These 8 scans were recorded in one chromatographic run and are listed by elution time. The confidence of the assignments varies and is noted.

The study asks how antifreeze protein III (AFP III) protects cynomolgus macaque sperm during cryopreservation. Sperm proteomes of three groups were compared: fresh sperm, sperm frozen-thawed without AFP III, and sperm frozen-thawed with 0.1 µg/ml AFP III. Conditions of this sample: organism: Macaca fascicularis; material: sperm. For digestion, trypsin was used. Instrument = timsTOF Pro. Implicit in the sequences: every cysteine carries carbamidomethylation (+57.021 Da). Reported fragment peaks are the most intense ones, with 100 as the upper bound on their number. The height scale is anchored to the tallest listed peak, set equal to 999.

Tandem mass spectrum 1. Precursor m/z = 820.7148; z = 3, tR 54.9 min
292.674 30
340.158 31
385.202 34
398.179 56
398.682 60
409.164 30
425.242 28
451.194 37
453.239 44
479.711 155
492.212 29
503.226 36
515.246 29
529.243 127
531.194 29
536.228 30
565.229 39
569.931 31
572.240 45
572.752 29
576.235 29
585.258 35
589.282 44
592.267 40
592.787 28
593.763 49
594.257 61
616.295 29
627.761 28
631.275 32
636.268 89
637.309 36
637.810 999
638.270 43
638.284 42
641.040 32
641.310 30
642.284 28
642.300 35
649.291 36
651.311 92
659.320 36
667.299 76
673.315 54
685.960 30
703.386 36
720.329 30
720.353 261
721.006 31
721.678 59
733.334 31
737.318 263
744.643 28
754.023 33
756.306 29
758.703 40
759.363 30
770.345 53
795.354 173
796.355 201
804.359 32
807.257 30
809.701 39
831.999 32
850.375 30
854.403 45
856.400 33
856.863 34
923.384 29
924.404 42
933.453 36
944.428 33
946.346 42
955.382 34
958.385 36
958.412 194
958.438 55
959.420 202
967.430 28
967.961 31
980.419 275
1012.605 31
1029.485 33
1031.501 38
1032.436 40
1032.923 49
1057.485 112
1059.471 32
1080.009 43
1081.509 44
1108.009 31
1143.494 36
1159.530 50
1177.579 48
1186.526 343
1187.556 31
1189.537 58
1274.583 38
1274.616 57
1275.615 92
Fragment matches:
| m/z | ion |
|---|---|
| 637.810 | y(12)++ |
| 1186.526 | b(10) |
| 795.354 | b(7) |
| 479.711 | b(8)++ |
| 529.243 | b(9)++ |
| 1057.485 | b(9) |
| 667.299 | b(6) |
| 1274.616 | y(12) |
| 398.179 | b(7)++ |
| 958.438 | b(8) |
| 1159.530 | y(11)-H2O |
| 593.763 | b(10)++ |
| 1177.579 | y(11) |
| 589.282 | y(11)++ |
| 703.386 | y(7) |
| 933.453 | y(9) |
| 649.291 | b(6)-H2O |
| 585.258 | b(10)-NH3++ |
| 642.300 | b(11)++ |
| 1029.485 | a(9) |
Match: ESVHDVQYVEPPFDDSIADIGK (0.90)
Precursor error: -10.8 ppm
Matched intensity: 38%
Likely co-fragmented peptide: LVTSPCCIVTSTYGWTANM[+15.9949]ER (3+), giving y(3) 451.194, y(5) 636.268, y(6) 737.318, y(8) 980.419

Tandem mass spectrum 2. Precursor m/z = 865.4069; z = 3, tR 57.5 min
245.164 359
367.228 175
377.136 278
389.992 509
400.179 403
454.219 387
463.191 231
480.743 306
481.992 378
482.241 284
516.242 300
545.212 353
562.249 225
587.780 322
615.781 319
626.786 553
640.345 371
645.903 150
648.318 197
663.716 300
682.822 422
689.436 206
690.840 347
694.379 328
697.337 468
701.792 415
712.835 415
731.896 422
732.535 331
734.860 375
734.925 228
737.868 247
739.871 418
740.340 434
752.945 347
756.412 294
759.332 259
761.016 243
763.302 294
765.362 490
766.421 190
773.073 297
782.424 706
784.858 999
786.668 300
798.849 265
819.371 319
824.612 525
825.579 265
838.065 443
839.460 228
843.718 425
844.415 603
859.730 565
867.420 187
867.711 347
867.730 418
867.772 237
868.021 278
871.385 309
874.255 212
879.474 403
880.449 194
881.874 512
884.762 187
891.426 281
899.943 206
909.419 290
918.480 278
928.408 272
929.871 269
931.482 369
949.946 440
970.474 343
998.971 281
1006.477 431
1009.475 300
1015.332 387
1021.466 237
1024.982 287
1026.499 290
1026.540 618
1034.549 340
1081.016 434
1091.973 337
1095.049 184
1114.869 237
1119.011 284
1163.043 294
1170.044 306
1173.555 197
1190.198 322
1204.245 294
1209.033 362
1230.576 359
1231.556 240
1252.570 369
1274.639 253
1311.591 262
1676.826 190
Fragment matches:
| m/z | ion |
|---|---|
| 784.858 | b(14)++ |
| 1026.540 | y(9) |
| 844.415 | y(15)++ |
| 859.730 | p-NH3+++ |
| 682.822 | b(12)++ |
| 879.474 | y(8) |
| 454.219 | b(8)++ |
| 1230.576 | y(11) |
| 1170.044 | y(20)++ |
| 1026.499 | y(18)++ |
| 1024.982 | b(18)-H2O++ |
| 1119.011 | b(20)++ |
| 1173.555 | y(10) |
Match: TPGTWNHITDQIGM[+15.9949]FSYTGLNPK (0.90)
Precursor error: -10.9 ppm
Matched intensity: 17%

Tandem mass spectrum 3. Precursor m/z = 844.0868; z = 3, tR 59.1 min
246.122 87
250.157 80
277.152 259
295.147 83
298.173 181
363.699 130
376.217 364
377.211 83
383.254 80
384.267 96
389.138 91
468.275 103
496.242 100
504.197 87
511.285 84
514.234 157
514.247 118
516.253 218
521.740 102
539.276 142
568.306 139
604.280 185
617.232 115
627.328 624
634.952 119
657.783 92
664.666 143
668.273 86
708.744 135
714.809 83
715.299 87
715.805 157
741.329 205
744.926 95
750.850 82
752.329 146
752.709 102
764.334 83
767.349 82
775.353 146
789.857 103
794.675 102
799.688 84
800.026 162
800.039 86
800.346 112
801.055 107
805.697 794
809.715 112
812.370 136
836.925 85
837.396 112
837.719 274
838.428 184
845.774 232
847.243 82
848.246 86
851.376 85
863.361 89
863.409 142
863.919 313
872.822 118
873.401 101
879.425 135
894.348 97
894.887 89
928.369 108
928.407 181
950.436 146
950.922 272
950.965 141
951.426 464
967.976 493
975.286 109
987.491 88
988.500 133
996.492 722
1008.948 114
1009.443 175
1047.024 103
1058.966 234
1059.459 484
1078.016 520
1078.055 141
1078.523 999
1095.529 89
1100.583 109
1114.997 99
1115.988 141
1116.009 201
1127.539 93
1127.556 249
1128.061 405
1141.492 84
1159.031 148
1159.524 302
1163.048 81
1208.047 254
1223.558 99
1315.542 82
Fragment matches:
| m/z | ion |
|---|---|
| 1078.523 | b(18)++ 13C |
| 996.492 | y(17)++ |
| 1078.016 | b(18)++ |
| 967.976 | y(16)++ |
| 1128.061 | y(19)++ 13C |
| 376.217 | b(3) |
| 277.152 | b(2) |
| 1127.556 | y(19)++ |
| 539.276 | b(4) |
| 879.425 | y(7) |
| 987.491 | y(17)-H2O++ |
| 511.285 | a(4) |
Match: LYVYGPLPQTFDKEWVAM[+15.9949]QTK (0.90)
Precursor error: -9.0 ppm
Matched intensity: 25%
Likely co-fragmented peptide: IPSITDPNFINNCLDAHNEWR (3+), giving b(3) 298.173, y(4) 604.280, b(6) 627.328, y(5) 741.329, y(6) 812.370

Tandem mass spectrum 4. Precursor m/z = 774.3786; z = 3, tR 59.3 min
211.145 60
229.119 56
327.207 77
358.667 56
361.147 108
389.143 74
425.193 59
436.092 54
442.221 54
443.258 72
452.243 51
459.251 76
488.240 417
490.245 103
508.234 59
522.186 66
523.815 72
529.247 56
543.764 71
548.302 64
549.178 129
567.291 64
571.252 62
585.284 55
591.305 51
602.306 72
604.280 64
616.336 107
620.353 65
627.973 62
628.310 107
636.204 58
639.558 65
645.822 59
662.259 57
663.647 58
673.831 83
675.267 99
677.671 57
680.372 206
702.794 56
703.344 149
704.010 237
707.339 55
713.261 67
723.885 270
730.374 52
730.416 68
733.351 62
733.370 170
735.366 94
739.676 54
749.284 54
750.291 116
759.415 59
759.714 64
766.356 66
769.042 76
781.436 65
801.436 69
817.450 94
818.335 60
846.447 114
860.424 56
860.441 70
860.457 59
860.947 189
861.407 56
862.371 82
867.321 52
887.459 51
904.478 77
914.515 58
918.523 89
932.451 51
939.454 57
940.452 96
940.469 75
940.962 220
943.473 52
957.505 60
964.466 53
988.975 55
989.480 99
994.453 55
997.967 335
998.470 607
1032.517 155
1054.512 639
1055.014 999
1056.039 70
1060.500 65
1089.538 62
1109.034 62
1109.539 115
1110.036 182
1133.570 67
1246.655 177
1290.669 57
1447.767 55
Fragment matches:
| m/z | ion |
|---|---|
| 1055.014 | y(18)++ 13C |
| 1054.512 | y(18)++ |
| 998.470 | y(17)++ 13C |
| 488.240 | y(4) |
| 997.967 | y(17)++ |
| 723.885 | y(13)++ |
| 680.372 | y(12)++ |
| 1246.655 | y(11) |
| 1032.517 | y(9) |
| 703.344 | y(18)+++ |
| 549.178 | int LDCC |
| 616.336 | y(5) |
| 989.480 | y(17)-NH3++ |
| 327.207 | b(3) |
| 940.469 | y(16)++ |
| 389.143 | int LDC |
| 1133.570 | y(10) |
| 567.291 | y(10)++ |
| 425.193 | b(4)-NH3 |
| 860.457 | y(15)++ |
| 988.975 | y(17)-H2O++ |
| 436.092 | int DCC |
| 442.221 | b(4) |
| 452.243 | y(8)++ |
Match: NVLDCCISLLTESSLKPTDR (0.99)
Precursor error: -11.3 ppm
Matched intensity: 46%

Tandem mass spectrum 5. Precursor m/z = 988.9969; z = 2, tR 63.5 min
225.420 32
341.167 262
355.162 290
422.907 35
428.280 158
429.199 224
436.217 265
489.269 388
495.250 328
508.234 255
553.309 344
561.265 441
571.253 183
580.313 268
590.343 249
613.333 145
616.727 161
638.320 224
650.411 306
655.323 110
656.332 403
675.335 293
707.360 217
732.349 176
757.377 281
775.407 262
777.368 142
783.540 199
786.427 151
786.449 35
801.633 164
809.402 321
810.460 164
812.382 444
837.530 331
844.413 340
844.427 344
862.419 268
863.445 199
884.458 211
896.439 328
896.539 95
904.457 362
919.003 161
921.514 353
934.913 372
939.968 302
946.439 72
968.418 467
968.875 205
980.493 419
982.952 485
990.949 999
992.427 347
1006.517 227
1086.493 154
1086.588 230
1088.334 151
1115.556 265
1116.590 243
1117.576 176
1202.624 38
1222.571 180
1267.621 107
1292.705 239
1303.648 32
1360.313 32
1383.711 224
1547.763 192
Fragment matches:
| m/z | ion |
|---|---|
| 561.265 | b(6) |
| 980.493 | p-NH3++ |
| 656.332 | b(7)-H2O |
| 489.269 | y(4) |
| 844.427 | b(9)-H2O |
| 809.402 | y(15)-NH3++ |
| 757.377 | b(8)-H2O |
| 862.419 | b(9) |
| 1115.556 | y(10) |
| 775.407 | b(8) |
| 1547.763 | y(14) |
| 1202.624 | y(11) |
| 1303.648 | y(12) |
Match: LGTASMLTSPDGPFINLSR (0.60); or PASAALRRSFSTSAQNNAK (0.10)
The evidence is split between these peptides.

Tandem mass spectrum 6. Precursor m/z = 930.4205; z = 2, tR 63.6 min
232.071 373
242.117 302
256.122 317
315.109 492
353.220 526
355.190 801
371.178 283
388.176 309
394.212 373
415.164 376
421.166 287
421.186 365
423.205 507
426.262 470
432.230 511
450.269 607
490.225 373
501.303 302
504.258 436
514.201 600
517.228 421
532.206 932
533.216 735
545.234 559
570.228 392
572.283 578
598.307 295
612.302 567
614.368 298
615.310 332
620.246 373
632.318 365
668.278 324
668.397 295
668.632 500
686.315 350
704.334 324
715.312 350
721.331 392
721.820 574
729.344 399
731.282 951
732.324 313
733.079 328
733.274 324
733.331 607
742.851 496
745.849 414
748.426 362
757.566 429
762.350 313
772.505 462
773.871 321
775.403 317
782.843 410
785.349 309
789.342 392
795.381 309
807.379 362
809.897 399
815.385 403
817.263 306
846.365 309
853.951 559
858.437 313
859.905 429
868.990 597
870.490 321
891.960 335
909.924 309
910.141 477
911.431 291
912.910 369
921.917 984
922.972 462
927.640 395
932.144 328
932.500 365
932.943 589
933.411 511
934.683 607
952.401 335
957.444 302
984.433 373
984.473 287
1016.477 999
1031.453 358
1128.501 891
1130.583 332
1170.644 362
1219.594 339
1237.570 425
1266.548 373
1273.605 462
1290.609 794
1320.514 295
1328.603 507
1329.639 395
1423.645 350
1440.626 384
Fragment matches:
| m/z | ion |
|---|---|
| 1016.477 | b(10) |
| 921.917 | p-NH3++ |
| 731.282 | y(5) |
| 532.206 | b(5) |
| 1128.501 | y(9) |
| 514.201 | b(5)-H2O |
| 612.302 | y(10)-H2O++ |
| 1328.603 | y(11) |
| 315.109 | b(3)-H2O |
| 789.342 | b(8) |
| 232.071 | b(2) |
| 715.312 | b(7)-NH3 |
| 732.324 | b(7) |
| 957.444 | y(7) |
Match: ACTAQSLGNLLDMM[+15.9949]YR (0.55); or ACTAQSLGNLLDM[+15.9949]MYR (0.35)
The fragments leave the site open.

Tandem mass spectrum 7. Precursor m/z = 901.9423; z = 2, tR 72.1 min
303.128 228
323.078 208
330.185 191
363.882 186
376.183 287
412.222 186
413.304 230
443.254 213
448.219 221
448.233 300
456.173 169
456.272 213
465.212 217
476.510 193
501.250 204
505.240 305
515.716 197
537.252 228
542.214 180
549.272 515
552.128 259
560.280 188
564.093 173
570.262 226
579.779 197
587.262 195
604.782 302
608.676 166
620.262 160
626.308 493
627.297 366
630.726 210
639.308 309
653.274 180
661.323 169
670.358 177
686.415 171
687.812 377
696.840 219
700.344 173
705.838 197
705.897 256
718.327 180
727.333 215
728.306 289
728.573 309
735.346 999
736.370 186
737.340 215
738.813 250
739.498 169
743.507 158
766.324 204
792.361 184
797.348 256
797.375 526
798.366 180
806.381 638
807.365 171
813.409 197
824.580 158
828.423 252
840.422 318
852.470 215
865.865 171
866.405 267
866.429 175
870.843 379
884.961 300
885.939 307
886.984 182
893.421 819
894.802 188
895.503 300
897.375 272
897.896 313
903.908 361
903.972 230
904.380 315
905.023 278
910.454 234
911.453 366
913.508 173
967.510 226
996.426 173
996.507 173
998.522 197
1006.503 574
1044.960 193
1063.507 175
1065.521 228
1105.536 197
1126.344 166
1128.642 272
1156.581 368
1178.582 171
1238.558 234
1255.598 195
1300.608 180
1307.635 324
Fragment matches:
| m/z | ion |
|---|---|
| 735.346 | y(5) |
| 893.421 | y(7) |
| 806.381 | y(6) |
| 1006.503 | y(8) |
| 797.375 | b(8) |
| 549.272 | y(4) |
| 626.308 | b(6) |
| 448.233 | y(3) |
| 910.454 | b(9) |
| 303.128 | int SSQ |
| 696.840 | y(12)++ |
| 718.327 | y(5)-NH3 |
| 1063.507 | y(9) |
Match: [-17.0265]-QIVSSQNGLSAWTSWR (0.90)
Precursor error: -2.6 ppm
Matched intensity: 23%

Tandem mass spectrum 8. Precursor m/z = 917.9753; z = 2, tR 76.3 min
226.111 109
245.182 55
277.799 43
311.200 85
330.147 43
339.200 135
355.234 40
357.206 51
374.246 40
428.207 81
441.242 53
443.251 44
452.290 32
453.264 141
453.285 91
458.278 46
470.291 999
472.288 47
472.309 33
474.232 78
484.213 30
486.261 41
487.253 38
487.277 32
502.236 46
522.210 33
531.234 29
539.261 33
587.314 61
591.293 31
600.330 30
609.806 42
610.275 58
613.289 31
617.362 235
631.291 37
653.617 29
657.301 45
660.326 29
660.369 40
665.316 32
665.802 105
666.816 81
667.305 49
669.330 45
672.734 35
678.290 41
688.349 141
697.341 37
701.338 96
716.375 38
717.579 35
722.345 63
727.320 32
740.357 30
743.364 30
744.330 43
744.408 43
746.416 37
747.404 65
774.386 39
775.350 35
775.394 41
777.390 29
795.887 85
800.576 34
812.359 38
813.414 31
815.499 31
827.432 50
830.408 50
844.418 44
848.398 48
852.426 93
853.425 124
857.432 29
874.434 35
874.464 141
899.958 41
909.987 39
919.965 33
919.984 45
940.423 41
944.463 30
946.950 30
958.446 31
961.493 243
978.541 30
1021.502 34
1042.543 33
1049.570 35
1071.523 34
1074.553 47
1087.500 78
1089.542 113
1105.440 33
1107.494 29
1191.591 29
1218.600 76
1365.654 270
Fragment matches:
| m/z | ion |
|---|---|
| 470.291 | y(4) |
| 1365.654 | b(12) |
| 961.493 | b(9) |
| 617.362 | y(5) |
| 453.264 | y(4)-NH3 |
| 874.464 | y(7) |
| 688.349 | b(6) |
| 339.200 | int PQL |
| 1089.542 | b(10) |
| 474.232 | int FPTQ |
| 1218.600 | b(11) |
| 587.314 | b(5) |
| 245.182 | y(2) |
| 441.242 | b(4)-H2O |
| 844.418 | b(8)-H2O |
| 775.394 | b(7) |
| 355.234 | y(3)-H2O |
| 660.369 | a(6) |
| 746.416 | y(6) |
| 1071.523 | b(10)-H2O |
| 1042.543 | y(9)-H2O |
| 600.330 | y(5)-NH3 |
| 944.463 | b(9)-NH3 |
| 857.432 | y(7)-NH3 |
Match: IFPTQTSSVQEFPQLI (0.90)
Precursor error: -8.3 ppm
Matched intensity: 47%